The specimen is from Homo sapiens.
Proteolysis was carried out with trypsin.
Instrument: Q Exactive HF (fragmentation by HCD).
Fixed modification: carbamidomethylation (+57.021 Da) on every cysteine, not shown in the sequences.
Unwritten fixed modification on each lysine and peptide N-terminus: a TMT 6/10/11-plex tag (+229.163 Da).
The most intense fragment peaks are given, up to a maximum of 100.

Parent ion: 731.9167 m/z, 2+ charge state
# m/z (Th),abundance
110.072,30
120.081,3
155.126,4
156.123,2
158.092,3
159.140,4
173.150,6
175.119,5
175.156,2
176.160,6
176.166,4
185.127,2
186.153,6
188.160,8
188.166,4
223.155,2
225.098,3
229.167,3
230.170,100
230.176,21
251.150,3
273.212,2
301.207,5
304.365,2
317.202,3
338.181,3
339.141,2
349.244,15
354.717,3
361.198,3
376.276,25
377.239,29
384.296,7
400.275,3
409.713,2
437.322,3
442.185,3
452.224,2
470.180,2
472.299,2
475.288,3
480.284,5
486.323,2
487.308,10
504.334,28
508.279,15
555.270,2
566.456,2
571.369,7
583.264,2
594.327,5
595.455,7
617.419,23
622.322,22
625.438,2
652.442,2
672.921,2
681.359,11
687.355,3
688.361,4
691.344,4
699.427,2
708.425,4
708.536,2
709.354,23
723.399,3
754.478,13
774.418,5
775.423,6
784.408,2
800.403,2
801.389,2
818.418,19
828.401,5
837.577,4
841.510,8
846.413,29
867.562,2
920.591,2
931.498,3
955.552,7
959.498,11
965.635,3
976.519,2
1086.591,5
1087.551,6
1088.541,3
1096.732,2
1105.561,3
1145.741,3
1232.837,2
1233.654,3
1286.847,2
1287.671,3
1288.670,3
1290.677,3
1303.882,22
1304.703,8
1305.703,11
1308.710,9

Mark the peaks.
m/z 376.276: y1 +K
m/z 504.334: y2 +Q
m/z 617.419: y3 +L
m/z 754.478: y4 +H
m/z 841.510: y5 +S
m/z 955.552: y6 +N
m/z 1086.591: y7 +M
m/z 377.239: b1 +F
m/z 508.279: b2 +M
m/z 622.322: b3 +N
m/z 709.354: b4 +S
m/z 846.413: b5 +H
m/z 959.498: b6 +L
m/z 1087.551: b7 +Q
m/z 486.323: y2-18
m/z 487.308: y2-17
m/z 691.344: b4-18
m/z 828.401: b5-18
m/z 349.244: a1
m/z 480.284: a2
m/z 594.327: a3
m/z 681.359: a4
m/z 818.418: a5
m/z 931.498: a6
m/z 723.399: prec-17^2
m/z 223.155: HL-28 internal
m/z 225.098: SH internal
m/z 251.150: HL internal
m/z 338.181: SHL internal
m/z 339.141: NSH internal
m/z 452.224: NSHL internal
m/z 470.180: MNSH internal
m/z 110.072: imm H
m/z 120.081: imm F
m/z 230.170: whole tag

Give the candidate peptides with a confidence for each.
FMNSHLQK
Conf.: confident

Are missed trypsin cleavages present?
No.